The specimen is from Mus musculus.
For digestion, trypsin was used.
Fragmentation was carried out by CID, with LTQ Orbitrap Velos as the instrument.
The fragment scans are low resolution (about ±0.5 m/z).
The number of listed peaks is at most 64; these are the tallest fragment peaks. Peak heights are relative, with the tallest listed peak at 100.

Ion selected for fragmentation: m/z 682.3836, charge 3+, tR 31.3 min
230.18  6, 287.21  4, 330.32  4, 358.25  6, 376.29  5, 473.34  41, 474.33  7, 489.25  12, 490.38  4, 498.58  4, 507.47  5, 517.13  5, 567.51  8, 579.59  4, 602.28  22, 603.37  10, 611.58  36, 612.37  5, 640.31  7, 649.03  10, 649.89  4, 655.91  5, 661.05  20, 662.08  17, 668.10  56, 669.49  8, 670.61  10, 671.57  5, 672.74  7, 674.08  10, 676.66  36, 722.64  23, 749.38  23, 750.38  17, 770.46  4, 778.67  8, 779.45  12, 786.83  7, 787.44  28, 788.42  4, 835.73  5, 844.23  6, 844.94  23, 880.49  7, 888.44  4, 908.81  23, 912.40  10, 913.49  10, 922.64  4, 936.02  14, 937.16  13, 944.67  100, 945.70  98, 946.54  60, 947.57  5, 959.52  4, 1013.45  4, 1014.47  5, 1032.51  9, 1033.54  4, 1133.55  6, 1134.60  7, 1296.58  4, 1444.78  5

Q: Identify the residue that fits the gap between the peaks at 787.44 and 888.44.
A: The match is threonine (T): gap 101.00, residue mass 101.05.

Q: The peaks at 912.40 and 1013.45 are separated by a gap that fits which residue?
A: Delta = 101.05; match: threonine (T) (residue mass 101.05).

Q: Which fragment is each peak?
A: 376.29 [y1 +K(+229.16)], 473.34 [y2 +P], 787.44 [y5 +TGR], 888.44 [y6 +T], 1032.51 [y8 +SG], 1133.55 [y9 +T], 567.51 [y9^2], 1296.58 [y10 +Y], 649.03 [y10^2], 722.64 [y11^2 +F], 844.94 [y13^2 +MI], 287.21 [b1 +(+229.16)-G], 489.25 [b3 +AM], 602.28 [b4 +I], 749.38 [b5 +F], 912.40 [b6 +Y], 1013.45 [b7 +T], 507.47 [b7^2], 786.83 [b13^2], 669.49 [y4-17], 676.66 [precursor-18^3], 474.33 [y2 M+1], 490.38 [b3 M+1], 603.37 [b4 M+1], 788.42 [y5 M+1], 1033.54 [y8 M+1]

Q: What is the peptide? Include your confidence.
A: (+229.16)-GAMIFYTSGTTGRPK(+229.16), almost certain, 99%